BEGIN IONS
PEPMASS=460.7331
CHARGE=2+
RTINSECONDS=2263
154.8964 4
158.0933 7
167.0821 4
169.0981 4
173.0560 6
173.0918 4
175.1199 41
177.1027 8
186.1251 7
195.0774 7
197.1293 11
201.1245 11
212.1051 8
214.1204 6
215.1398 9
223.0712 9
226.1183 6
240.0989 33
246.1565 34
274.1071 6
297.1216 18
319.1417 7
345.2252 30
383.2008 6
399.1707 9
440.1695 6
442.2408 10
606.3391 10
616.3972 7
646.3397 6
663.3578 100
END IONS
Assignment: EQGFNVAR
Confidence: firm
Mods: none
Matched intensity: 70%
Order not fixed by the main ion series: E1-Q2, F4-N5
Assignments: 158.0933 [y1-NH3] | 175.1199 [y1] | 186.1251 [int NV-CO] | 214.1204 [int NV] | 240.0989 [b2-H2O] | 246.1565 [y2] | 297.1216 [b3-H2O] | 319.1417 [int GFN] | 345.2252 [y3] | 442.2408 [y4-NH3] | 606.3391 [y5] | 663.3578 [y6]

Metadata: Digested with trypsin. Measured on Q Exactive.